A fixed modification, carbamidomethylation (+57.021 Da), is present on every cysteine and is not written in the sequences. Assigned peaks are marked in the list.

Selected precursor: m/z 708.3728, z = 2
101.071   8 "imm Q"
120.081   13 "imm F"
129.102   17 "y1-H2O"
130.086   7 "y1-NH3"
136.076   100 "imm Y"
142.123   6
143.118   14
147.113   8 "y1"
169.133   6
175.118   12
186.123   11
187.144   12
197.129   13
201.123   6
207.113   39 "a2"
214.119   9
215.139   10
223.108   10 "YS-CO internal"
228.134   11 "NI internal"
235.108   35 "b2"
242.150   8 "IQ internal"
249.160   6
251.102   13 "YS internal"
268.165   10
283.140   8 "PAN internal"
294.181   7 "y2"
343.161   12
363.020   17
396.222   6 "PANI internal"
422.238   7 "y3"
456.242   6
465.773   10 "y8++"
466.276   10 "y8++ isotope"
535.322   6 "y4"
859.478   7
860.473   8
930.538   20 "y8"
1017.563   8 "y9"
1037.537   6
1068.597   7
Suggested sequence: YAYSPANIIQFK picked at isotope +1
How sure: probable, 90%
Mods: none
Calculated mass: 1413.7293 Da
Backbone bonds with an ion: 7 of 11
Precursor neutral mass: 1414.731 Da (M+1 peak)
Order not shown by the fragments: Y1-A2, P5-I8

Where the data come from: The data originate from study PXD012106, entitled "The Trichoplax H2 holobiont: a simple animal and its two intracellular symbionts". The material is from Trichoplax sp. H2. Sample details: material: whole animals. enzyme=trypsin. Instrument and fragmentation method: Q Exactive, HCD.